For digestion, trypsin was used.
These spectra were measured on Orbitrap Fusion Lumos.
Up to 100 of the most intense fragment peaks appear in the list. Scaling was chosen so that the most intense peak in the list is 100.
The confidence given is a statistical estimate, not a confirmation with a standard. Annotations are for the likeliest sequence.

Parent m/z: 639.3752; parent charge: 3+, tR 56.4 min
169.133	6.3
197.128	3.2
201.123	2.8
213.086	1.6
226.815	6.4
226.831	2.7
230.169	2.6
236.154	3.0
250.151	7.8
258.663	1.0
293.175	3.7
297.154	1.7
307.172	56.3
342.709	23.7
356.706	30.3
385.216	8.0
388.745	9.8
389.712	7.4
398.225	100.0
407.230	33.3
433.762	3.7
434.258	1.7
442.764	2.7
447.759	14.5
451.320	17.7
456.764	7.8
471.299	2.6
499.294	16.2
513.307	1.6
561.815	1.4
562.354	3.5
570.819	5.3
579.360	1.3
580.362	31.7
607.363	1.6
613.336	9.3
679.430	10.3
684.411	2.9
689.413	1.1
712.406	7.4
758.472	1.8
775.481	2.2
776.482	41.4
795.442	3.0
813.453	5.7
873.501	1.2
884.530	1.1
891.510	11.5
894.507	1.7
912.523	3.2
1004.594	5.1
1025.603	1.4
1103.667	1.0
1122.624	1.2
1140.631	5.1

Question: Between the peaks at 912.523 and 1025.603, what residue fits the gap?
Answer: Between the peaks lies a gap of 113.080, matching leucine or isoleucine (L/I), for which the residue mass is 113.084.

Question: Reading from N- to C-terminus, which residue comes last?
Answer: It is lysine (K).

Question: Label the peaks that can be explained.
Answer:
| m/z | ion |
|---|---|
| 169.133 | internal PV-CO |
| 197.128 | internal PV |
| 201.123 | internal VT |
| 213.086 | internal DP |
| 250.151 | b2(2+) |
| 307.172 | b3(2+) |
| 356.706 | b4(2+) |
| 388.745 | y4(2+) |
| 398.225 | b5-H2O(2+) |
| 407.230 | b5(2+) |
| 447.759 | b6-H2O(2+) |
| 451.320 | y1 |
| 456.764 | b6(2+) |
| 471.299 | a2 |
| 499.294 | b2 |
| 513.307 | b7(2+) |
| 561.815 | b8-H2O(2+) |
| 562.354 | y2-H2O |
| 570.819 | b8(2+) |
| 580.362 | y2 |
| 613.336 | b3 |
| 679.430 | y3 |
| 684.411 | a4 |
| 712.406 | b4 |
| 758.472 | y4-H2O |
| 776.482 | y4 |
| 795.442 | b5-H2O |
| 813.453 | b5 |
| 873.501 | y5-H2O |
| 884.530 | a6 |
| 891.510 | y5 |
| 894.507 | b6-H2O |
| 912.523 | b6 |
| 1004.594 | y6 |
| 1025.603 | b7 |
| 1103.667 | y7 |
| 1122.624 | b8-H2O |
| 1140.631 | b8 |

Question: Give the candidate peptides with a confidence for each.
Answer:
1. [+304.2071]-GHNVTVIDPVEK[+304.2071] (0.99)